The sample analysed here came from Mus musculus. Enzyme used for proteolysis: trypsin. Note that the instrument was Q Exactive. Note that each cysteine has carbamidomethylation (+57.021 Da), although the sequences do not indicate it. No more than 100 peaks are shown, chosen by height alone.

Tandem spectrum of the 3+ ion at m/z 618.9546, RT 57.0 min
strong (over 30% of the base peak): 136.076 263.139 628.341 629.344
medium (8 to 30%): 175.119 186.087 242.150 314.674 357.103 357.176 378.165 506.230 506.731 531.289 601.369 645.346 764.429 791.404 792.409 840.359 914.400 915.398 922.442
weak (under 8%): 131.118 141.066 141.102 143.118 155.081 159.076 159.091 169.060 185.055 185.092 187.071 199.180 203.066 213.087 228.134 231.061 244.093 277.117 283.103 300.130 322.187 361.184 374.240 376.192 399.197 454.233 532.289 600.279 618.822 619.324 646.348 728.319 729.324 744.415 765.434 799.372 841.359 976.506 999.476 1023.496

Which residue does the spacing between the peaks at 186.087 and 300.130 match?
The gap equals 114.043 and corresponds to asparagine (N), which has a residue mass of 114.043.

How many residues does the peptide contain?
The peptide has 18 residues.

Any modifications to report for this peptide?
Nope.

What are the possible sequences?
1) ANNVMSGGTTMYPGIADR (confidence 99%)

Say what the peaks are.
628.341 is y6; 629.344 is y6 13C; 136.076 is immonium Y; 791.404 is y7; 531.289 is y5; 314.674 is y6++; 357.176 is int. GIAD; 175.119 is y1; 242.150 is int. GIA; 792.409 is y7 13C; 922.442 is y8; 186.087 is b2; 1023.496 is y9; 532.289 is y5 13C; 300.130 is b3; 399.197 is b4; 361.184 is y3; 283.103 is b3-NH3; 187.071 is int. AD; 159.076 is int. GT; 169.060 is b2-NH3; 155.081 is int. PG; 141.066 is int. GT-H2O

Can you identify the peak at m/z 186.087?
m/z 186.087 = b2; the first 2 residues (AN), charge 1+.

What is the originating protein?
Actin, alpha skeletal muscle (Acta1, P68134), residues 297 to 314.

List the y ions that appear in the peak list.
y1, y3, y5, y6, y7, y8 and y9.

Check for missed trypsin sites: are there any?
None present.